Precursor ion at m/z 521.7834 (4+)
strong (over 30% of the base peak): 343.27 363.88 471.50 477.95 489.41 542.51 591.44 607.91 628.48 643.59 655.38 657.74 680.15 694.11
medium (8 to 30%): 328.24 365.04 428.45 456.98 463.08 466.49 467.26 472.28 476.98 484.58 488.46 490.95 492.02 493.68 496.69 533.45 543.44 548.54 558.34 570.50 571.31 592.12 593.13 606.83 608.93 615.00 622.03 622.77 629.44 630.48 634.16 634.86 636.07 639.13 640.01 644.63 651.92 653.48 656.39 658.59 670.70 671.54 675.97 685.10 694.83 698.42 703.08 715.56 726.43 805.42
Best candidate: LAQKEKTAMEVEAPSKPAR [confident, 99%]
PTMs: none | Molecular formula: C89H154N26O29S | Explained intensity: 40% | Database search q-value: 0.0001 | Organism: Homo sapiens | Neutral mass: 2083.104 Da | Residues the ladder does not order: A2-Q3, K4-K6, V11-E12, S15-K16, P17-R19
Fragment matches:
  343.27 y3
  363.88 y7++
  477.95 y9++
  542.51 y10++
  558.34 y5
  591.44 y16+++
  607.91 y11++
  643.59 y12++
  655.38 y6
  656.39 y6 M+1
  657.74 y18+++
  680.15 b12++
  694.11 y13++
  698.42 b6
  715.56 b13++
  726.43 y7

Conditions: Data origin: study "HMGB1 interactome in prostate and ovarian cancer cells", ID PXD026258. Sample: Homo sapiens. Sample conditions: material: cancer cells. Protein digestion was performed with trypsin. Fragment spectra were generated by CID and measured on LTQ Orbitrap Velos. Expect fragment mass errors of up to 0.5 m/z.